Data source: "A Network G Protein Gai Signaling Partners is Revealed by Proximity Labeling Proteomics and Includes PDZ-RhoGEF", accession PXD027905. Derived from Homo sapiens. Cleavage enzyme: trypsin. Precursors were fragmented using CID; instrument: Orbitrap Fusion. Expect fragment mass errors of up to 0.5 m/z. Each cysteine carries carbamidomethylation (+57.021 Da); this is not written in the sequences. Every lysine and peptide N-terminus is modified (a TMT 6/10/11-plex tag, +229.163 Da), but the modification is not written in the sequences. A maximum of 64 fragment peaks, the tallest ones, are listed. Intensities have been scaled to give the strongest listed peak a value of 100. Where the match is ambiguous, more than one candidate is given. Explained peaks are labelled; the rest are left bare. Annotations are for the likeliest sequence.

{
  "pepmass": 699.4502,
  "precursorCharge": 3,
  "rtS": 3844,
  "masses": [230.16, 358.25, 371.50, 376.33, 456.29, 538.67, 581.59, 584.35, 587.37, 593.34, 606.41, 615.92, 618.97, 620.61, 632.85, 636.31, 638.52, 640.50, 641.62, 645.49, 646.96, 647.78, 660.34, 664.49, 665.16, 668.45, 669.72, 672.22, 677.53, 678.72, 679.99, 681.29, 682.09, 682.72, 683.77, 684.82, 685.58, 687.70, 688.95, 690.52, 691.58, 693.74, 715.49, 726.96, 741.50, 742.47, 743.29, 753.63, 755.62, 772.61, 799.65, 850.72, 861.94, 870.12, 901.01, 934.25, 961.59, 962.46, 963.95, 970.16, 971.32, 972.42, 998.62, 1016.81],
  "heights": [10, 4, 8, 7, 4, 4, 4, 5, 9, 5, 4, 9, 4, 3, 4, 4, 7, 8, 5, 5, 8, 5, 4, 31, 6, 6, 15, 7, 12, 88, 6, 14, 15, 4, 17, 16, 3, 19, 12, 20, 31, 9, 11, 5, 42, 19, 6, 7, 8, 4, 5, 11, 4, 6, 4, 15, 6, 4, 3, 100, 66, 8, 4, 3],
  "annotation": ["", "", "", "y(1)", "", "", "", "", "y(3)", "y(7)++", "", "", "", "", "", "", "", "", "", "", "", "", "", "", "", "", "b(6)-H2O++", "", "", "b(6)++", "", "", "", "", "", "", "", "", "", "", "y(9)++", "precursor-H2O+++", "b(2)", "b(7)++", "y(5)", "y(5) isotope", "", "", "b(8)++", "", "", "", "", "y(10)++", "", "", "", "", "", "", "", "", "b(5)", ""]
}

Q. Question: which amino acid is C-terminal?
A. The residue is lysine (K).

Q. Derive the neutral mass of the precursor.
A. 2095.329 Da; that is (m/z − 1.00728) times 3.

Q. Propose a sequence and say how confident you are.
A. QKPVSKPGPNK
Estimated probability: 99%

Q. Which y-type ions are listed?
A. y1, y3, y5, y7, y9 and y10.

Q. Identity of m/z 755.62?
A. The ion b(8)++ accounts for m/z 755.62: the first 8 residues (QKPVSKPG), charge 2+.

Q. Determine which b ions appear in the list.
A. b2, b5, b6, b7 and b8.